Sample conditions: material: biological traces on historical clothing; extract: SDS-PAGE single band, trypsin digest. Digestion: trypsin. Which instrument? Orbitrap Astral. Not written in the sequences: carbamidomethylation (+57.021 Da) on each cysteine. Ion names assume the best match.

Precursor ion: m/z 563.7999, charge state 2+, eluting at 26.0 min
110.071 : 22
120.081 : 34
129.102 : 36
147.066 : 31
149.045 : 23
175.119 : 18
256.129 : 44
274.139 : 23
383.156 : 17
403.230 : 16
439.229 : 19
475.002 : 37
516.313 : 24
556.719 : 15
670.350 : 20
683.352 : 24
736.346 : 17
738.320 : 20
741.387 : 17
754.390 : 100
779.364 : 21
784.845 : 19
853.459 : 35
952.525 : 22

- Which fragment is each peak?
  y1 +R at 175.12, y3 +YT at 439.23, y5 +ML at 683.35, y6 +A at 754.39, y7 +V at 853.46, y8 +V at 952.53, b3 +SSV at 274.14, b3-H2O at 256.13

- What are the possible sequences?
  SSVVAMLYTR (confidence 0.99)

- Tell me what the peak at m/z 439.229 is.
  Peak at m/z 439.229, assigned y3: the last 3 residues (YTR), charge 1+.

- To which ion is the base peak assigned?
  At m/z 754.390: y6, corresponding to the last 6 residues (AMLYTR), charge 1+.

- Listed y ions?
  y1, y3, y5, y6, y7 and y8.